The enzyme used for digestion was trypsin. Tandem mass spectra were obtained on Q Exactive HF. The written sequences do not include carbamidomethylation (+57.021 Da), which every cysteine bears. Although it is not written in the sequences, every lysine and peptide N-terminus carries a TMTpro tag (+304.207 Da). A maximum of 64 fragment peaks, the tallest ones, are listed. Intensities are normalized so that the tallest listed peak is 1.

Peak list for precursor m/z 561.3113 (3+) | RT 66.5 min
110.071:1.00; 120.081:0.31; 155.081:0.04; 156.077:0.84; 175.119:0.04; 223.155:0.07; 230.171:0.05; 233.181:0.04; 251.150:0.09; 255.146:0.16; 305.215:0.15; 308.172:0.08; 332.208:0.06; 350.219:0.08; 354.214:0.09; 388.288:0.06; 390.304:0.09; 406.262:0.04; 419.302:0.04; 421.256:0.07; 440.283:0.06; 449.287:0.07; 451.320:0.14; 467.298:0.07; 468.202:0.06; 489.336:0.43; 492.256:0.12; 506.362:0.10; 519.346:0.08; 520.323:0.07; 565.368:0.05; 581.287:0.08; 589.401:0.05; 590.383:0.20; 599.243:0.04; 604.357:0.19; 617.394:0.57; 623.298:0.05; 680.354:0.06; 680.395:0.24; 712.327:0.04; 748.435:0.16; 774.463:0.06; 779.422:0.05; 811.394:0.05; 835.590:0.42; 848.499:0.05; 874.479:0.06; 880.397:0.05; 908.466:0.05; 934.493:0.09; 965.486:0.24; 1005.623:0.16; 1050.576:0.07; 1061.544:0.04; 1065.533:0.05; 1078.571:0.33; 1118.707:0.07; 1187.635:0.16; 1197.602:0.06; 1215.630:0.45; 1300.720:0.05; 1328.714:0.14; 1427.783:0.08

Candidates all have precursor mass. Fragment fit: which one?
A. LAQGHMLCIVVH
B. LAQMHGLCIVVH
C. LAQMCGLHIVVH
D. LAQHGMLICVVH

C, namely LAQMCGLHIVVH.

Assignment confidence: 99%
Marked peaks: 156.077 [y_1] | 255.146 [y_2] | 354.214 [y_3] | 467.298 [y_4] | 604.357 [y_5] | 774.463 [y_7] | 934.493 [y_8] | 1065.533 [y_9] | 489.336 [b_2] | 617.394 [b_3] | 748.435 [b_4] | 908.466 [b_5] | 965.486 [b_6] | 1078.571 [b_7] | 1215.630 [b_8] | 1328.714 [b_9] | 1427.783 [b_10] | 449.287 [y_4-H2O] | 1061.544 [b_7-NH3] | 390.304 [a_1] | 589.401 [a_3] | 1050.576 [a_7] | 1187.635 [a_8] | 1300.720 [a_9] | 223.155 [internal-LH-CO] | 251.150 [internal-LH] | 308.172 [internal-GLH] | 350.219 [internal-HIV] | 421.256 [internal-GLHI] | 468.202 [internal-CGLH] | 110.071 [immonium H] | 305.215 [whole tag]